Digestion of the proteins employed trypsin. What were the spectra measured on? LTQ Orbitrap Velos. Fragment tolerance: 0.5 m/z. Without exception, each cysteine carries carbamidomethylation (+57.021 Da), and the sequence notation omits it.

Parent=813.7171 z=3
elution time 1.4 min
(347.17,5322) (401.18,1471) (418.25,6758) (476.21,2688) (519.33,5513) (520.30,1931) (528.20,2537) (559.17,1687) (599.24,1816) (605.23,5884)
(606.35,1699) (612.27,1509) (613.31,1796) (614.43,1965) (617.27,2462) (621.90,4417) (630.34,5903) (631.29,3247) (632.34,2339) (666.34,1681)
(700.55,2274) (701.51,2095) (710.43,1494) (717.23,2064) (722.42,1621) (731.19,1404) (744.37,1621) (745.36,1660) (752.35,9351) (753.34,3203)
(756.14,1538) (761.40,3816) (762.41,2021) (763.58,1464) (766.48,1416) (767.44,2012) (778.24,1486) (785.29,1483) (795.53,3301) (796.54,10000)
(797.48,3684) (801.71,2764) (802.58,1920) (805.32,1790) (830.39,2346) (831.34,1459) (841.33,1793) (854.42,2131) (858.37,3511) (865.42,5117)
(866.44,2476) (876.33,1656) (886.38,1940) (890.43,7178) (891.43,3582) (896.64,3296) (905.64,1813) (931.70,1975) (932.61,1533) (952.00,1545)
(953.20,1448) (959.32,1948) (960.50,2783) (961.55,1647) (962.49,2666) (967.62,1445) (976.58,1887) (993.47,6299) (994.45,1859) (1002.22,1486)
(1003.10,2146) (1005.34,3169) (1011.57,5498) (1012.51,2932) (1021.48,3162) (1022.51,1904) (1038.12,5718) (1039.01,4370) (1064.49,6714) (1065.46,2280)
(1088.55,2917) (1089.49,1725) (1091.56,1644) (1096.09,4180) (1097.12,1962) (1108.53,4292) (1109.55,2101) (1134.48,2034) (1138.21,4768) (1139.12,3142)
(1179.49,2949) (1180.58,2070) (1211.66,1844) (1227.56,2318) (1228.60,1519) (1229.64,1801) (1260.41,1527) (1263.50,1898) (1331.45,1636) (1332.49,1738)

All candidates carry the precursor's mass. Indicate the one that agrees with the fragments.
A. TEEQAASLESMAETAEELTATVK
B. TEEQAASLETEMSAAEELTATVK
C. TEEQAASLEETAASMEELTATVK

The answer is TEEQAASLEETAASMEELTATVK, option C. For the b and y ions, the match counts are 15 for A, 15 for B and 20 for C.

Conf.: secure
Peak identities:
y(3) 347.17
y(4)-NH3 401.18
y(4) 418.25
y(5) 519.33
y(5) isotope 520.30
b(5) 559.17
b(6)-H2O 612.27
b(12)-H2O²⁺ 621.90
b(6) 630.34
b(6) isotope 631.29
y(6) 632.34
b(13)²⁺ 666.34
b(7) 717.23
y(7)-NH3 744.37
y(7) 761.40
y(7) isotope 762.41
b(15)-H2O²⁺ 766.48
y(15)²⁺ 805.32
b(8) 830.39
b(8) isotope 831.34
y(8) 890.43
y(8) isotope 891.43
y(17)²⁺ 905.64
b(18)-H2O²⁺ 952.00
b(9) 959.32
y(19)²⁺ 976.58
b(19)²⁺ 1011.57
y(9) 1021.48
y(9) isotope 1022.51
b(20)-H2O²⁺ 1038.12
b(10) or b(21)-H2O²⁺ 1088.55
y(10) 1108.53
y(10) isotope 1109.55
b(22)-H2O²⁺ 1138.21
y(11) 1179.49
y(11) isotope 1180.58